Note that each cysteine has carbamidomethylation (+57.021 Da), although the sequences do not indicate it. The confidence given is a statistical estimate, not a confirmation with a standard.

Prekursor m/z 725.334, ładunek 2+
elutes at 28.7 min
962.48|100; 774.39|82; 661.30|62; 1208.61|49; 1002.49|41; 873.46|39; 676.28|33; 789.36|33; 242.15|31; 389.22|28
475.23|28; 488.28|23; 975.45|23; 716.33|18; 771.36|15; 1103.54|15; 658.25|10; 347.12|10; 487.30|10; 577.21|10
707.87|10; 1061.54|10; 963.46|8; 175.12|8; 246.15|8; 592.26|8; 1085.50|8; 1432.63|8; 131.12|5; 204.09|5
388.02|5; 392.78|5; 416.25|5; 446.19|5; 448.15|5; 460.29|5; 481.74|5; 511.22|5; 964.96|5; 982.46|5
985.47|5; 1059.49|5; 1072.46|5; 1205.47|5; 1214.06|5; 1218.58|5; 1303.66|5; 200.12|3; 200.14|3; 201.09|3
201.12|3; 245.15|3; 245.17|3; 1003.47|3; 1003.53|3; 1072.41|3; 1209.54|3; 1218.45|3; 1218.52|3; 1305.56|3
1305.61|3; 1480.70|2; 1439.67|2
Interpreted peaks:
175.12  y1
246.15  y2
475.23  y4
661.30  y5
774.39  y6
873.46  y7
1002.49  y8
1103.54  y9
1218.58  y10
1305.61  y11
347.12  b4
577.21  b6
676.28  b7
789.36  b8
975.45  b9
985.47  y8-NH3
771.36  b8-H2O
1072.46  b10-NH3
716.33  prec-H2O 2+
Suggested sequence: SGSDTEVLWNDAR
Reliability: 99%
Mods: none
Elemental formula: C60H92N18O24
Monoisotopic mass: 1448.6532 Da
Explained intensity: 51%
Cleavages seen: 10 of 12
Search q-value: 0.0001
Neutral mass: 1448.653 Da
Residues the ladder does not order: S1-G2, N10-D11

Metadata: The biological material was derived from Actinidia chinensis. Recorded for this sample: material: extracellular vesicles from pollen; treatment: germinated pollen; medium: germination medium (10% sucrose, boric acid, calcium nitrate). Cleaved with trypsin. Data acquired on TripleTOF 6600.